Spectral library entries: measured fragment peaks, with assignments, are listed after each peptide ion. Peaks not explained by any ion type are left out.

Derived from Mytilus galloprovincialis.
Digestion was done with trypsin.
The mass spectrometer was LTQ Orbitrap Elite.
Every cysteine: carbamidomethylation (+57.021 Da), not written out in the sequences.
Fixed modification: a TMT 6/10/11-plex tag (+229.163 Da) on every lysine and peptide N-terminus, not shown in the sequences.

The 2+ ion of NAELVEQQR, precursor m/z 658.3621
101.070   14 [Imm-Q]
158.092   11 [y(1)-NH3]
175.119   51 [y(1)]
230.170   42 [tag ion]
316.218   12 [a(1)]
344.213   27 [b(1)]
415.249   23 [b(2)]
431.237   28 [y(3)]
516.297   17 [a(3)]
544.293   100 [b(3)]
560.275   14 [y(4)]
756.444   74 [b(5)]
772.433   33 [y(6)]
885.487   60 [b(6)]
901.467   21 [y(7)]
972.504   29 [y(8)]
Conf.: 99%

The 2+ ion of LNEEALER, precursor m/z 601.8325
102.055   24 [Imm-E]
158.092   12 [y(1)-NH3]
175.119   77 [y(1)]
230.170   60 [tag ion]
315.260   18 [a(1)]
343.255   19 [b(1)]
444.172   14 [internal-NEEA]
457.297   17 [b(2)]
488.281   25 [y(4)]
558.342   12 [a(3)]
586.338   33 [b(3)]
599.309   9 [y(5)-H2O]
617.323   19 [y(5)]
687.385   15 [a(4)]
715.382   100 [b(4)]
786.419   81 [b(5)]
843.386   15 [y(7)-NH3]
860.408   35 [y(7)]
871.506   10 [a(6)]
899.502   27 [b(6)]
Conf.: 99%

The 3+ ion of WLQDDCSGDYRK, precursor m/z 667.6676
101.071   12 [Imm-Q]
136.075   23 [Imm-Y]
230.170   100 [tag ion]
376.276   34 [y(1)]
416.251   16 [b(1)]
529.333   12 [b(2)]
695.438   15 [y(3)]
772.415   20 [b(4)]
850.458   13 [y(5)-NH3]
887.452   27 [b(5)]
1114.536   11 [y(7)]
1306.552   16 [b(9)]
1344.596   14 [y(9)]
1472.650   15 [y(10)]
Conf.: 99%

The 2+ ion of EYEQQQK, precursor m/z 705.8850
230.170   100 [tag ion]
331.217   33 [a(1)]
359.212   56 [b(1)]
376.275   27 [y(1)]
494.281   17 [a(2)]
504.335   28 [y(2)]
623.323   19 [a(3)]
632.393   24 [y(3)]
651.318   76 [b(3)]
751.379   14 [a(4)]
760.451   28 [y(4)]
779.373   40 [b(4)]
879.442   14 [a(5)]
889.493   22 [y(5)]
907.434   27 [b(5)]
Conf.: 99%